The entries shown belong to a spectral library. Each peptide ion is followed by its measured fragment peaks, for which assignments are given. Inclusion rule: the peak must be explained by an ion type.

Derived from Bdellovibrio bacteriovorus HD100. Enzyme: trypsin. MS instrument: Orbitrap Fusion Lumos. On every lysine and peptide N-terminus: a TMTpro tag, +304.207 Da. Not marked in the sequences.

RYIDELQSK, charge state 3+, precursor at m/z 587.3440
231.161 16 b1^2
305.214 32 cleaved tag
426.748 100 b4^2
451.321 77 y1
491.270 56 b5^2
538.354 54 y2
547.807 14 b6^2
581.670 19 precursor-NH3^3
607.352 12 b2-NH3
611.839 26 b7^2
649.385 23 y3-NH3
666.411 21 y3
852.490 34 b4
908.535 15 y5
1094.616 20 b6
1222.678 17 b7
Confidence: 99%

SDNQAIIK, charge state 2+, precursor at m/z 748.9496
305.214 26 cleaved tag
392.246 21 b1
451.320 100 y1
507.272 46 b2
564.404 82 y2
621.314 20 b3
677.487 39 y3
739.940 20 precursor-H2O^2
740.442 26 precursor-NH3^2
820.411 84 b5
876.584 9 y5
905.504 12 a6
933.494 99 b6
973.608 7 y6-NH3
990.628 23 y6
1046.580 64 b7
Confidence: 98%

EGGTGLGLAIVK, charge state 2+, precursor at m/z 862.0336
305.214 23 cleaved tag
406.262 9 a1
434.256 56 b1
451.319 100 y1
491.275 12 b2
548.300 16 b3
550.388 75 y2
649.346 23 b4
663.473 42 y3
706.368 23 b5
734.507 51 y4
791.457 12 a6
819.450 51 b6
847.594 12 y5
853.031 17 precursor-H2O^2
876.474 54 b7
904.612 47 y6
961.567 15 a8
989.554 55 b8
1017.701 6 y7
1060.593 81 b9
1074.721 14 y8
1173.677 61 b10
1232.798 10 y10
1272.745 45 b11
1289.812 31 y11
Confidence: 99%